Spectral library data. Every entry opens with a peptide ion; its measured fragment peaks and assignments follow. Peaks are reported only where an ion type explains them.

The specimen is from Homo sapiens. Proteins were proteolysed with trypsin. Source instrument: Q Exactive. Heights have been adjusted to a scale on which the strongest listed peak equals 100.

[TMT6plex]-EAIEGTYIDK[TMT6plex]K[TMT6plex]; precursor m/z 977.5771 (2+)
mz 230.170 intensity 100 whole tag
mz 331.219 intensity 24 a1
mz 359.213 intensity 59 b1
mz 376.276 intensity 21 y1
mz 402.255 intensity 22 a2
mz 430.251 intensity 55 b2
mz 515.340 intensity 10 a3
mz 543.335 intensity 18 b3
mz 644.383 intensity 4 a4
mz 672.379 intensity 20 b4
mz 729.401 intensity 10 b5
mz 733.536 intensity 33 y2
mz 802.453 intensity 5 a6
mz 830.447 intensity 8 b6
mz 848.562 intensity 11 y3
mz 961.647 intensity 5 y4
mz 965.515 intensity 4 a7
mz 993.513 intensity 7 b7
mz 1221.627 intensity 5 b9
mz 1282.777 intensity 7 y7
Match probability: 0.99

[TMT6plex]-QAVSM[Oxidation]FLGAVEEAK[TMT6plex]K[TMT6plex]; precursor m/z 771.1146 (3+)
mz 120.081 intensity 25 imm(F)
mz 230.170 intensity 100 whole tag
mz 330.234 intensity 29 a1
mz 358.229 intensity 52 b1
mz 376.276 intensity 23 y1
mz 401.271 intensity 9 a2
mz 429.266 intensity 57 b2
mz 500.339 intensity 14 a3
mz 528.334 intensity 36 b3
mz 597.357 intensity 10 b4-18
mz 615.366 intensity 26 b4
mz 698.403 intensity 25 b5-64
mz 733.533 intensity 12 y2
mz 749.783 intensity 7 precursor-64^3
mz 762.401 intensity 14 b5
mz 804.571 intensity 23 y3
mz 845.471 intensity 16 b6-64
mz 933.613 intensity 17 y4
mz 958.555 intensity 7 b7-64
mz 1015.578 intensity 8 b8-64
mz 1062.655 intensity 17 y5
mz 1086.612 intensity 7 b9-64
mz 1161.724 intensity 14 y6
mz 1289.779 intensity 23 y8
mz 1402.864 intensity 8 y9
Match probability: 0.99

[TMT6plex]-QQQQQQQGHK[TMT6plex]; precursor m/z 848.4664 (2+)
mz 230.170 intensity 100 whole tag
mz 257.125 intensity 5 internal-QQ
mz 330.234 intensity 17 a1
mz 358.229 intensity 41 b1
mz 376.276 intensity 50 y1
mz 458.292 intensity 5 a2
mz 486.288 intensity 24 b2
mz 513.336 intensity 15 y2
mz 570.357 intensity 35 y3
mz 586.354 intensity 10 a3
mz 614.349 intensity 21 b3
mz 681.386 intensity 6 y4-17
mz 698.414 intensity 8 y4
mz 742.401 intensity 23 b4
mz 826.476 intensity 7 y5
mz 839.954 intensity 23 precursor-17^2
mz 842.465 intensity 7 a5
mz 870.464 intensity 16 b5
mz 954.538 intensity 6 y6
mz 998.537 intensity 12 b6
mz 1082.595 intensity 6 y7
mz 1126.587 intensity 16 b7
mz 1183.601 intensity 15 b8
mz 1320.659 intensity 5 b9
mz 1321.688 intensity 5 y9-17
mz 1338.689 intensity 13 y9
Match probability: 0.99